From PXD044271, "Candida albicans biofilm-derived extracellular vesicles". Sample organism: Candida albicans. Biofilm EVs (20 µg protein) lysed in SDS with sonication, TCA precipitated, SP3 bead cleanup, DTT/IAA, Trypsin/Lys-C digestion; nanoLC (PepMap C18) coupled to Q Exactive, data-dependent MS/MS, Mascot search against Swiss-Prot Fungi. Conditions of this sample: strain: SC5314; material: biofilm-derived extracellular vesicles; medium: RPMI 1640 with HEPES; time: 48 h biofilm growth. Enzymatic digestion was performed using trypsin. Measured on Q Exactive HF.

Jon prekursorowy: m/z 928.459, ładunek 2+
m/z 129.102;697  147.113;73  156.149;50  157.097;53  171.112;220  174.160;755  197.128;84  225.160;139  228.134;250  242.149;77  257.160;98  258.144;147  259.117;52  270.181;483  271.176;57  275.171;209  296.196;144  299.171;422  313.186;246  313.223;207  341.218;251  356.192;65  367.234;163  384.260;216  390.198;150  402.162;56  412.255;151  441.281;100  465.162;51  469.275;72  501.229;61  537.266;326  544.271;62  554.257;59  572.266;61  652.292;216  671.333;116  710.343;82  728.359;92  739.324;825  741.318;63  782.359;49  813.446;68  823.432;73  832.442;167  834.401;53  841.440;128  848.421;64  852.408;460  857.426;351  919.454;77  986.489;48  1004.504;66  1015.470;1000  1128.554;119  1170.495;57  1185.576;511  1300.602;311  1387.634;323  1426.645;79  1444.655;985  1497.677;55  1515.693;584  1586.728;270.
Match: IGVAAGSDGIYISDFDQK
Confidence in the match: 0.99
Also possible: none close
Modifications: none | Theoretical neutral mass: 1854.9000 Da | Matched intensity: 79% | Bonds covered: 16 of 17 | Neutral mass: 1854.903 Da | Order not fixed by the main ion series: I1-G2
Peak labels: 147.113 (y(1)), 275.171 (y(2)), 390.198 (y(3)), 537.266 (y(4)), 652.292 (y(5)), 739.324 (y(6)), 852.408 (y(7)), 1015.470 (y(8)), 1128.554 (y(9)), 1185.576 (y(10)), 1300.602 (y(11)), 1387.634 (y(12)), 1444.655 (y(13)), 1515.693 (y(14)), 1586.728 (y(15)), 171.112 (b(2)), 270.181 (b(3)), 341.218 (b(4)), 412.255 (b(5)), 469.275 (b(6)), 671.333 (b(8)), 728.359 (b(9)), 841.440 (b(10)), 1004.504 (b(11)), 129.102 (y(1)-H2O), 257.160 (y(2)-H2O), 258.144 (y(2)-NH3), 834.401 (y(7)-H2O), 1426.645 (y(13)-H2O), 1497.677 (y(14)-H2O), 710.343 (b(9)-H2O), 823.432 (b(10)-H2O), 986.489 (b(11)-H2O), 313.223 (a(4)), 384.260 (a(5)), 441.281 (a(6)), 813.446 (a(10)), 919.454 (precursor-H2O++), 157.097 (internal GV), 228.134 (internal GVA), 242.149 (internal VAA), 299.171 (internal GVAA), 465.162 (internal SDFD)